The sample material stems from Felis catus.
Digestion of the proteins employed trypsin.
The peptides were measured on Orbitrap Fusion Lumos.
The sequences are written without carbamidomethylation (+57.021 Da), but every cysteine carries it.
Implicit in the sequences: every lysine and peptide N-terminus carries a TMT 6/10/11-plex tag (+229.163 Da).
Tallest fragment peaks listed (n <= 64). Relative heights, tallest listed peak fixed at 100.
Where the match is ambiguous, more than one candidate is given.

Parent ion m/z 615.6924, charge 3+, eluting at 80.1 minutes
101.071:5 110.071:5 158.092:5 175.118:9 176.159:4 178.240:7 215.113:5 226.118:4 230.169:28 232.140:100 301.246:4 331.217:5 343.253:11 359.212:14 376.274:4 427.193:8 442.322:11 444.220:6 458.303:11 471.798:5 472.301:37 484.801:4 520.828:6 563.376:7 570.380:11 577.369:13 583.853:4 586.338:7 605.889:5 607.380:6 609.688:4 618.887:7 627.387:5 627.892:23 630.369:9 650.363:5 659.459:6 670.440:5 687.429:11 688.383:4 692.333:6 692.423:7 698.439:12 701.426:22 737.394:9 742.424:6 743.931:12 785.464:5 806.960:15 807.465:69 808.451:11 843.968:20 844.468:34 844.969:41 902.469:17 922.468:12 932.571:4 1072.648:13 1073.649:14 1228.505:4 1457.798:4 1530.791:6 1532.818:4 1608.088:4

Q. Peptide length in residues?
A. 12 residues in total.

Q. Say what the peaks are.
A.
y1-NH3	158.092
y1	175.118
y2-NH3	215.113
intact tag	230.169
y2	232.140
a1	331.217
b1	359.212
y4-NH3	427.193
y4	444.220
b2	472.301
b5++	520.828
b6++	577.369
b3	586.338
p-H2O+++	609.688
b7-H2O++	618.887
b7++	627.892
y9++	630.369
y6	692.333
b8-H2O++	692.423
b8++	701.426
y11++	743.931
b10++	807.465
y8	902.469

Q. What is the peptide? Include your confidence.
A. ELNKPITFPDGR
P(correct): 99%
Competing matches: none in contention

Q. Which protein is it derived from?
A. Cytochrome P450 family 4 subfamily A member 11 (CYP4A11, A0ABI7ZPL5), residues 392 to 403.

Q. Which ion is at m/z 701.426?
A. m/z 701.426 is due to b8++, that is, the first 8 residues (ELNKPITF), charge 2+.

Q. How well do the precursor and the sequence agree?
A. The calculated m/z comes out at 615.6927, for an error of -0.4 ppm.

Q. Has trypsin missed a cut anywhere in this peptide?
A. It has none.